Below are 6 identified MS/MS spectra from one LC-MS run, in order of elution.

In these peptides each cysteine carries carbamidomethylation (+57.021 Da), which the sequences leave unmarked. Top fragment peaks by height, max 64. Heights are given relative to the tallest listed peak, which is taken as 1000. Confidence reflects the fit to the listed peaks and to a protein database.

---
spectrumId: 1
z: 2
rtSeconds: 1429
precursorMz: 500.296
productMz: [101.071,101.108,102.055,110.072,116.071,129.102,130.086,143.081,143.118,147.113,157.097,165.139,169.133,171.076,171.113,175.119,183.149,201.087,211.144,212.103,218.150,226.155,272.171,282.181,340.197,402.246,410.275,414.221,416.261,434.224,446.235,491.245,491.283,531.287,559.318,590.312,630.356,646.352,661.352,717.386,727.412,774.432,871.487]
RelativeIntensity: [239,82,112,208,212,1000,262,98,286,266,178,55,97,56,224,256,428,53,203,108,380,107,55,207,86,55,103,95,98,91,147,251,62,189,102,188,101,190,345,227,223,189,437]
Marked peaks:
y1	147.113
y2	218.150
y4	434.224
y5	491.245
y6	590.312
y7	661.352
y8	774.432
y9	871.487
b2	226.155
b4	410.275
y1-H2O	129.102
y1-NH3	130.086
a1	101.108
int. PLA	282.181
Imm-E	102.055
Rank 1: KPLAVGSEAK
Probability correct: 0.99
Share of listed intensity explained: 48%
Backbone bonds with an ion: 8 of 9
Protein: Cell shape-determining protein MreB (mreB, Q31RI7)
Probable second peptide in the scan: STNPNKQPVELNR, 3+, precursor 499.60. Ions: y1 175.119, y3 402.246, y4 531.287, y5 630.356, y6 727.412

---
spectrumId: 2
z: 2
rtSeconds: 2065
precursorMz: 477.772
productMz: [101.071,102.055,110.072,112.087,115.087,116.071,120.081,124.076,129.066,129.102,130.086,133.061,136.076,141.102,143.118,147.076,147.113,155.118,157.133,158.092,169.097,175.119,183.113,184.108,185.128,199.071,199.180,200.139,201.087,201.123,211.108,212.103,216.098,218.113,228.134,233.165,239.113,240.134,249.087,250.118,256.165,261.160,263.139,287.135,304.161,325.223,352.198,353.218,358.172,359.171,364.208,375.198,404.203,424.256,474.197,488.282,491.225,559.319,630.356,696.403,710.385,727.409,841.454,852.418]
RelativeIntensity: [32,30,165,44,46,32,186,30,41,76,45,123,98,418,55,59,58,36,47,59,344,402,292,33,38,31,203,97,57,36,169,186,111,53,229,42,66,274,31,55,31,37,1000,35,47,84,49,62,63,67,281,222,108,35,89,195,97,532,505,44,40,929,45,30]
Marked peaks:
y1	175.119
y2	304.161
y3	375.198
y4	488.282
y5	559.319
y6	630.356
y7	727.409
y7²⁺	364.208
y8	841.454
b2	228.134
y1-NH3	158.092
y2-NH3	287.135
y3-NH3	358.172
y7-NH3	710.385
b2-NH3	211.108
a2	200.139
int. PA-CO	141.102
int. AI-CO	157.133
int. PA	169.097
int. NP-CO	184.108
int. AI	185.128
int. AE	201.087
int. NP	212.103
int. PAA	240.134
int. AAI	256.165
int. PAAI	353.218
int. PAAIA	424.256
Imm-E	102.055
Imm-R-NH3	112.087
Rank 1: INPAAIAER
Probability correct: 0.99
Share of listed intensity explained: 60%
Backbone bonds with an ion: 8 of 8

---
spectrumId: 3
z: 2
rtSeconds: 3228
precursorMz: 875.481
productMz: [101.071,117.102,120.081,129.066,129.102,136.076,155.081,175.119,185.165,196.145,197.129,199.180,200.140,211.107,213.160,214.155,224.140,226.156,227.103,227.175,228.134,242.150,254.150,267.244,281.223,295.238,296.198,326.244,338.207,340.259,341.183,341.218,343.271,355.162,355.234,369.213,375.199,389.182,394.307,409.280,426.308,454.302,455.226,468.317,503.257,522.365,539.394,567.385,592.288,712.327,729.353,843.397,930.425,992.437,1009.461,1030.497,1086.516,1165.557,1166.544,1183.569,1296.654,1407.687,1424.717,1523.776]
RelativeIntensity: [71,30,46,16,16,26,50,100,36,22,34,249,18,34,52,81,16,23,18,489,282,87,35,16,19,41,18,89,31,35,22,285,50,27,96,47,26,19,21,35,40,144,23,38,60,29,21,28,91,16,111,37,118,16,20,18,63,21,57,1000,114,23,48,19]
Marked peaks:
y1	175.119
y3	375.199
y4	503.257
y6	729.353
y7	843.397
y8	930.425
y10	1086.516
y11	1183.569
y11²⁺	592.288
y12	1296.654
y13	1424.717
y14	1523.776
b2	227.175
b3	326.244
b4	454.302
b5	567.385
y6-NH3	712.327
y11-H2O	1165.557
y11-NH3	1166.544
y13-NH3	1407.687
a2	199.180
a4	426.308
a5	539.394
int. PG	155.081
int. LV-CO	185.165
int. VQ-CO	200.140
int. LV	213.160
int. QL-CO	214.155
int. PE	227.103
int. VQ	228.134
int. QL	242.150
int. PGV	254.150
int. PGVS	341.183
int. LVQ	341.218
int. PEQ	355.162
int. PGVSN	455.226
Imm-Q	101.071
Rank 1: ILVQLPGVSNPEQAER
Probability correct: 0.99
Share of listed intensity explained: 83%
Backbone bonds with an ion: 11 of 15

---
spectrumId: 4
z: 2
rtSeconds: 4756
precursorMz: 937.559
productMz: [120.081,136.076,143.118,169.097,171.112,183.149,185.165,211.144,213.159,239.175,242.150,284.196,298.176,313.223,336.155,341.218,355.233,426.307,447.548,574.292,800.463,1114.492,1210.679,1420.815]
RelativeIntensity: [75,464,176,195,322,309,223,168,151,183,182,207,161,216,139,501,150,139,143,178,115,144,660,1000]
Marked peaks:
y6	574.292
y8	800.463
y12	1210.679
y14	1420.815
b2	171.112
b3	284.196
b4	341.218
a2	143.118
a4	313.223
int. PA	169.097
int. LP-CO	183.149
int. VL-CO	185.165
int. LP	211.144
int. VL	213.159
Rank 1: AVLGLPIPAIELLGPSASR
Probability correct: 0.90
Share of listed intensity explained: 71%
Backbone bonds with an ion: 7 of 18
Protein: Formate-dependent phosphoribosylglycinamide formyltransferase (purT, Q31QP9)

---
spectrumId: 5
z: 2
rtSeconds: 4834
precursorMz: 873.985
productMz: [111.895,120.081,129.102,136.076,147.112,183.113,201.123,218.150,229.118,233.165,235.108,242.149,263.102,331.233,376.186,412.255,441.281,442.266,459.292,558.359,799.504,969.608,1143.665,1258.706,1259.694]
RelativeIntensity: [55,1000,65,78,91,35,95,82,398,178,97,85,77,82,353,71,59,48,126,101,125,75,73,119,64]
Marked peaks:
y1	147.112
y2	218.150
y3	331.233
y4	459.292
y5	558.359
y8	799.504
y10	969.608
y12	1143.665
y13	1258.706
b2	229.118
b3	376.186
y1-H2O	129.102
y4-H2O	441.281
y4-NH3	442.266
a2	201.123
int. DF-CO	235.108
int. QL	242.149
int. DF	263.102
int. ALVQ	412.255
Imm-F	120.081
Rank 1: IDFIDSSGLGALVQLAK
Probability correct: 0.99
Share of listed intensity explained: 89%
Backbone bonds with an ion: 11 of 16
Protein: Anti-sigma factor antagonist (Synpcc7942_2121, Q31LB8)

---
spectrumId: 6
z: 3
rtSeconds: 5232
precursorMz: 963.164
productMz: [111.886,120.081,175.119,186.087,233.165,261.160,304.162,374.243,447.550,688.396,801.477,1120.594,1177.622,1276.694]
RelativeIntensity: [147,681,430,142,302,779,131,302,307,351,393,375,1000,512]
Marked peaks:
y1	175.119
y2	304.162
y6	688.396
y7	801.477
y10	1120.594
y11	1177.622
y12	1276.694
b2	261.160
b3	374.243
a2	233.165
int. GQ	186.087
Imm-F	120.081
Rank 1: LFILDASPDPEGQEVVGGFDLSALIER
Probability correct: 0.90
Share of listed intensity explained: 92%
Backbone bonds with an ion: 9 of 26
Protein: Circadian clock oscillator protein KaiC (kaiC, Q79PF4)

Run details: Species of origin: Synechococcus elongatus PCC 7942 = FACHB-805. Experimental condition: strain: PCC 7942; material: isolated thylakoid membranes; genotype: wild type; medium: BG11; treatment: growth light (40 µmol photons m-2 s-1); time: 14 days. Cleavage enzyme: trypsin. The experiment used Q Exactive as its mass spectrometer.